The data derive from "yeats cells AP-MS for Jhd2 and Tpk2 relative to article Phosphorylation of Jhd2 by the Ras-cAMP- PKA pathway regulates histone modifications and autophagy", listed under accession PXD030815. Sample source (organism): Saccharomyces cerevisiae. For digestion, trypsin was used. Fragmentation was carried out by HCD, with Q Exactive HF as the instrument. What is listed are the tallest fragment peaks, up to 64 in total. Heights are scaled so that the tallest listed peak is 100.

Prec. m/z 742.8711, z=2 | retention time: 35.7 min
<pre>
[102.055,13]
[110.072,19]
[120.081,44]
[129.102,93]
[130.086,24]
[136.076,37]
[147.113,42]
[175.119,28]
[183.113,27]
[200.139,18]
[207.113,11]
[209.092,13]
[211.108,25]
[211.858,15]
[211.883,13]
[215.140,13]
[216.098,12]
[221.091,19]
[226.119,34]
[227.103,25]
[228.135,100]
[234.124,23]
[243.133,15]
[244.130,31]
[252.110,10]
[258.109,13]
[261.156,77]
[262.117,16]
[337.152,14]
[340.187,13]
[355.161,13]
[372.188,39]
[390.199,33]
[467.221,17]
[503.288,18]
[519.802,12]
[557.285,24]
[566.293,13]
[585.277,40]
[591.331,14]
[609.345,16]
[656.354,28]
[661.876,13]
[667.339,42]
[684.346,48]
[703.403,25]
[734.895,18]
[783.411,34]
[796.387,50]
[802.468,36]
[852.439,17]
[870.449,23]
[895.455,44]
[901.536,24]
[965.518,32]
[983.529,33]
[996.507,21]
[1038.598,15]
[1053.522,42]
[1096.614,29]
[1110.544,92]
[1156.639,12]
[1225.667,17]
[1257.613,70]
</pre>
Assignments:
ion	m/z
y1+ +R	175.119
y3+ +YE	467.221
y4+ +V	566.293
y5+ +T	667.339
y6+ +E	796.387
y7+ +V	895.455
y8+ +T	996.507
y9+ +G	1053.522
y10+ +G	1110.544
y11+ +F	1257.613
b2+ +IN	228.135
b2-NH3+	211.108
a2+	200.139
internal GGT	216.098
internal FGG	262.117
imm. E	102.055
imm. F	120.081
imm. Y	136.076
Peptide: INFGGTVETVYER (prob. 99%)
Monoisotopic mass: 1483.7307 Da | Matched intensity: 37% | Bonds covered: 10 of 12 | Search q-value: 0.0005 | Protein's organism: Saccharomyces cerevisiae | Neutral mass: 1483.728 Da